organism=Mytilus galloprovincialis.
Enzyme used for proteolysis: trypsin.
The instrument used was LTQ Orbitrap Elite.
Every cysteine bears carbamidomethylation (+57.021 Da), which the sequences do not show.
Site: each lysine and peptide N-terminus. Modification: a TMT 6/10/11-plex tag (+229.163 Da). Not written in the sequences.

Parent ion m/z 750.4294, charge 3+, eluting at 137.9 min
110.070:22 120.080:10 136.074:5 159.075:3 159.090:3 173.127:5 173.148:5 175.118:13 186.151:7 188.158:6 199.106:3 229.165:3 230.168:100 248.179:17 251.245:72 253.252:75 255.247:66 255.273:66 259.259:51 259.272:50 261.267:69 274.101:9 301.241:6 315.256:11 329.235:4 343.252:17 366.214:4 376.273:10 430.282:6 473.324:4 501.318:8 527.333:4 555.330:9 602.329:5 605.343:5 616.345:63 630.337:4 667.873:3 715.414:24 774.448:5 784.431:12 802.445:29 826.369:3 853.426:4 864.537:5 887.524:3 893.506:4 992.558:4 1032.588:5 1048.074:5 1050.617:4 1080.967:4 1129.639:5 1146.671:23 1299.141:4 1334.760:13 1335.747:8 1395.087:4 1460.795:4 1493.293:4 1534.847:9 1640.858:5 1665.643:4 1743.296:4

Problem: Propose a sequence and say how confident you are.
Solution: LSADVSISTPFEKLQR
Confidence: very high
Lower-ranked matches: n/a

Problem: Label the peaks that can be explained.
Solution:
  230.168 whole tag
  616.345 b4
  802.445 b6
  715.414 b5
  1146.671 y7
  343.252 b1
  1334.760 y9
  175.118 y1
  784.431 b6-H2O
  315.256 a1
  120.080 imm F
  274.101 SAD internal
  1534.847 y11
  501.318 b3
  430.282 b2
  1032.588 y6-NH3
  774.448 a6
  1129.639 y7-NH3
  473.324 a3
  667.873 y9^2

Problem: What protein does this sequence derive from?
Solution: VWFD domain-containing protein (MGAL_10B042482, A0A8B6HNU7), residues 251 to 266.

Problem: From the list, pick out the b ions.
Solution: b1, b2, b3, b4, b5 and b6.

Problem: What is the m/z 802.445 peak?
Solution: What appears at m/z 802.445 is b6, namely the first 6 residues (LSADVS), charge 1+.

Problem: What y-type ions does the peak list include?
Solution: y1, y7, y9 and y11.